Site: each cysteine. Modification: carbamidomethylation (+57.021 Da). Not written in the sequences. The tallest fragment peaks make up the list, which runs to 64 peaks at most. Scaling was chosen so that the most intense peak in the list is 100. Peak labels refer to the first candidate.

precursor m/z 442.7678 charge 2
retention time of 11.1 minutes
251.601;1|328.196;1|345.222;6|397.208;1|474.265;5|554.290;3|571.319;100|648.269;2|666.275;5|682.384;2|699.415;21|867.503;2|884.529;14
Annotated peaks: y3 +IGR (345.22) | y4 +E (474.27) | y5 +P (571.32) | y6 +K (699.42) | y3-17 (328.20) | y5-17 (554.29) | y6-17 (682.38) | p (884.53) | internal PEIG (397.21)
Likeliest peptide: GKKPEIGR
Match probability: 99%
Mods: none
Mass error: -3.3 ppm
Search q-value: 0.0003
From protein: DNA topoisomerase 4 subunit B (parE, O54479)
Protein positions: 620-627
Observed mass: 883.521 Da

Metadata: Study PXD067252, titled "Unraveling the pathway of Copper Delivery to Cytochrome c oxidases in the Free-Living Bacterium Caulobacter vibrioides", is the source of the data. The sample is from Caulobacter vibrioides NA1000. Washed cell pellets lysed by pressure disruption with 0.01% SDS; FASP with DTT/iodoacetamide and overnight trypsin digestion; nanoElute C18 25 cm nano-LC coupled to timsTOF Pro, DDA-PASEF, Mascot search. Conditions of this sample: strain: NA1000; material: whole cells. Cleaved with trypsin. Acquisition was done on timsTOF Pro.